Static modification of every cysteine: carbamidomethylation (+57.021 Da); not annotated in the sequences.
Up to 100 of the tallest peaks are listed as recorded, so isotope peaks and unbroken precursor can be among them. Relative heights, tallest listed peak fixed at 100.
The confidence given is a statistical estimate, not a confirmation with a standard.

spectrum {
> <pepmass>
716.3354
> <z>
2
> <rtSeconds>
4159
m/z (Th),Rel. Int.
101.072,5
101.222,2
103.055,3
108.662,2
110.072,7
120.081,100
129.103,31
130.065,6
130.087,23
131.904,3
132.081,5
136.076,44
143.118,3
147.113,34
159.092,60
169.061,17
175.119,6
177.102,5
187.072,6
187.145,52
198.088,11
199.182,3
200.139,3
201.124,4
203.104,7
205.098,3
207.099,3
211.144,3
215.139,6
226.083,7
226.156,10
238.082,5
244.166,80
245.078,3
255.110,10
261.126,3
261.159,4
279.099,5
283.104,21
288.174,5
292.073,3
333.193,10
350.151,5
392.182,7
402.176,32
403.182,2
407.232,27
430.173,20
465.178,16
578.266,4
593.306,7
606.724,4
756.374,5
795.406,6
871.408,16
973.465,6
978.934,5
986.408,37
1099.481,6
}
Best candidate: EGGGFLDYWYPK (confidence 0.99)
PTMs: none | Molecular formula: C70H90N14O19 | Share of listed intensity explained: 68% | Order not fixed by the main ion series: E1-G2, G3-L6
Assigned peaks:
y1 147.113
y2 244.166
y3 407.232
y4 593.306
y5 756.374
y6 871.408
b2 187.072
y1-H2O 129.103
y1-NH3 130.087
y2-H2O 226.156
b2-H2O 169.061
b3-H2O 226.083
b4-H2O 283.104
b5-H2O 430.173
int GF-CO 177.102
int GF 205.098
int YP 261.126
int FL 261.159
int DY 279.099
int YW 350.151
int LDY 392.182
int DYW 465.178
int LDYW 578.266
imm. F 120.081
imm. Y 136.076
imm. W 159.092

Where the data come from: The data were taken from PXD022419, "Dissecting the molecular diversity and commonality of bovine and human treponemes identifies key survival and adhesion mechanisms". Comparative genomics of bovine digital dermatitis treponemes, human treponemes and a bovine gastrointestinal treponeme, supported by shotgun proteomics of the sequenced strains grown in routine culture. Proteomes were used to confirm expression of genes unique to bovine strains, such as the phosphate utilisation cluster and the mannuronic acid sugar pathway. Sample details: material: cell pellet. Proteolysis: trypsin. MS/MS acquired on Q Exactive.